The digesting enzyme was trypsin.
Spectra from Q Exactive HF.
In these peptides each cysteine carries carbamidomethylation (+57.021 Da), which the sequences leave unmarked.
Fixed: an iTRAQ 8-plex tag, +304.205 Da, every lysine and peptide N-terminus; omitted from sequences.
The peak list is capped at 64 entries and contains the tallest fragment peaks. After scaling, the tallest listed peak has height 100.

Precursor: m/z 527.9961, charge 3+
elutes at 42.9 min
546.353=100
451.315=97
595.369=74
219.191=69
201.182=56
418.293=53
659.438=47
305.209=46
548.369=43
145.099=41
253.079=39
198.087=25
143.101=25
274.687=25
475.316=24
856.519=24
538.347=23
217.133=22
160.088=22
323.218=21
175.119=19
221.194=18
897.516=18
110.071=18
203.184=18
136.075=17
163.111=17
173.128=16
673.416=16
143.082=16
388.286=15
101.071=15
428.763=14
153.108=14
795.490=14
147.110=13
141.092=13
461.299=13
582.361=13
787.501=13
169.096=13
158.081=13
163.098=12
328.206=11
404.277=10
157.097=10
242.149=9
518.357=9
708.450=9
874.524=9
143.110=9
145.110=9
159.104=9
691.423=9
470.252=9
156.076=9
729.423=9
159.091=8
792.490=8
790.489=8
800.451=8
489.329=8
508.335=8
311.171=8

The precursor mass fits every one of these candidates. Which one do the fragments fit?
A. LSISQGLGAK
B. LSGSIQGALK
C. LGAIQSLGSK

Option C. Match counts for b and y ions: 2 for A, 2 for B and 11 for C.

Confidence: 0.99
Assignments: 451.315 y1; 538.347 y2; 595.369 y3; 708.450 y4; 795.490 y5; 418.293 b1; 475.316 b2; 546.353 b3; 659.438 b4; 787.501 b5; 874.524 b6; 691.423 y4-17; 856.519 b6-18; 518.357 a3; 242.149 int(GAI); 101.071 imm Q; 305.209 intact tag